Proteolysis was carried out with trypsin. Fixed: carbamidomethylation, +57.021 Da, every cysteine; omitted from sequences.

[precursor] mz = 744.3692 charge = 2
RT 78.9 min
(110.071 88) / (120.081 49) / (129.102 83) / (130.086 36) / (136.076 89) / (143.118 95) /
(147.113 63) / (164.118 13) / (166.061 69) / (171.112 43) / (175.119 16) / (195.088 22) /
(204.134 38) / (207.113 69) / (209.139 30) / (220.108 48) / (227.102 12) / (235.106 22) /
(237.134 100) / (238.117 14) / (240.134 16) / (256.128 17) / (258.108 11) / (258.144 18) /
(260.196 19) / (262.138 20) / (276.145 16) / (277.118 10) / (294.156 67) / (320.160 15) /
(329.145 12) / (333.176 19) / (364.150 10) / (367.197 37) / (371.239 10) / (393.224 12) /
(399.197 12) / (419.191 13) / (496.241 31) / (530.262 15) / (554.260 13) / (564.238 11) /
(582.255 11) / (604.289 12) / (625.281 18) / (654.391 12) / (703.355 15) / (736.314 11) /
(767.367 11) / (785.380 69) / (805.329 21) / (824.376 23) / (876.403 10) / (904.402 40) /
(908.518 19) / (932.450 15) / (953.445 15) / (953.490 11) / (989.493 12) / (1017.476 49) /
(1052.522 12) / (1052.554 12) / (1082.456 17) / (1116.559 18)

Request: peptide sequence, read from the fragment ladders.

The neutral mass calculated from the precursor m/z 744.3692 and charge 2+ is 1486.724 Da.

y series | from C-terminus | start H2O + H+ (19.018):
y1 147.113: +128.095 = K
y2 204.134: +57.021 = G
y3 367.197: +163.063 = Y
y4 530.262: +163.065 = Y
y? 785.380: +255.118 = a gap, not read here
y? 932.450: +147.070 = F
What is left from the last y ion to MH+: 555.28 = a gap, not read here

b series, reading in from the N-terminus, initial value a proton (1.007):
b2 237.134: +236.127 = tentatively H + V, order unknown
b3 294.156: +57.022 = G
b4 393.224: +99.068 = V
b6 703.355: +310.131 = tentatively F + Y, order unknown

Joining the ladders at b 393.224 and y 932.450: 163.06 = Y

From these steps alone: {236.127}GVYF{255.118}YYGK.

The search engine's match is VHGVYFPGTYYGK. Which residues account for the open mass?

- VH: calculated 236.127, observed 236.127
- PGT: calculated 255.122, observed 255.118
Whole peptide: calculated 1486.725 Da, measured 1486.724.

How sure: confident
Peaks accounted for:
237.134	b2
136.076	imm Y
110.071	imm H
129.102	y1-H2O
785.380	y7
294.156	b3
147.113	y1
120.081	imm F
204.134	y2
367.197	y3
130.086	y1-NH3
209.139	a2
195.088	int(HG)
256.128	int(PGT)
276.145	b3-H2O
530.262	y4
932.450	y8
320.160	int(GVY)
703.355	b6
238.117	int(PGT-H2O)
419.191	int(PGTY)
393.224	b4
767.367	y7-H2O
582.255	int(PGTYY)
Likely interfering peptide: AVSFEEAQEYADK, charge 2, m/z 743.84; its peaks: b2 171.112, b3 258.144, y2 262.138, y3 333.176, y4 496.241, y5 625.281, y7 824.376, y9 1082.456